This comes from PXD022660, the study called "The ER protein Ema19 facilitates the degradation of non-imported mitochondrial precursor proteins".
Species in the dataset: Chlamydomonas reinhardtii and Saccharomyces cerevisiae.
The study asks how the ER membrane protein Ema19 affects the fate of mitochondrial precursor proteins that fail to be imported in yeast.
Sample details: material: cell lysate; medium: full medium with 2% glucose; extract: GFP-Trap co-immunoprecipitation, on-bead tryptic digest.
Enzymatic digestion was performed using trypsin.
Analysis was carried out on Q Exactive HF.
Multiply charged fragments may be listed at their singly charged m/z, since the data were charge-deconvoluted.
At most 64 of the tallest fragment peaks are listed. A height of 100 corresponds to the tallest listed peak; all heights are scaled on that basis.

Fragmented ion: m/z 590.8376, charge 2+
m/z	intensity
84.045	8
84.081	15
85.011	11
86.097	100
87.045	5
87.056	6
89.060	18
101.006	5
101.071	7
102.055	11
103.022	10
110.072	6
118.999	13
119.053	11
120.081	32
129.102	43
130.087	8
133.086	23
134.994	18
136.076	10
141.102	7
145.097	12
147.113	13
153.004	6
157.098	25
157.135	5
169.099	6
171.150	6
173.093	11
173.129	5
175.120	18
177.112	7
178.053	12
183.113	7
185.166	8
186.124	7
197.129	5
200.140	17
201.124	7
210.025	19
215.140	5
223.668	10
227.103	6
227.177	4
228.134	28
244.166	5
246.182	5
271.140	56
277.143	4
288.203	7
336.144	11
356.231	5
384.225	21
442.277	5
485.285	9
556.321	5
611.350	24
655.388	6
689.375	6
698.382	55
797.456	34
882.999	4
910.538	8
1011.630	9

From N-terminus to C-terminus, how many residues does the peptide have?
The peptide has 10 residues.

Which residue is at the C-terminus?
R, arginine.

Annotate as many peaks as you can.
{"175.120": "y(1)", "288.203": "y(2)", "611.350": "y(5)", "698.382": "y(6)", "797.456": "y(7)", "910.538": "y(8)", "157.098": "b(1)", "271.140": "b(2)", "384.225": "b(3)", "129.102": "a(1)", "356.231": "a(3)", "200.140": "internal NL-CO", "227.103": "internal PE", "228.134": "internal NL", "84.045": "immonium E-H2O", "86.097": "immonium L/I", "87.056": "immonium N", "102.055": "immonium E"}

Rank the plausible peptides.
{"[Carbamyl]-INLVSPPELR": "probable"}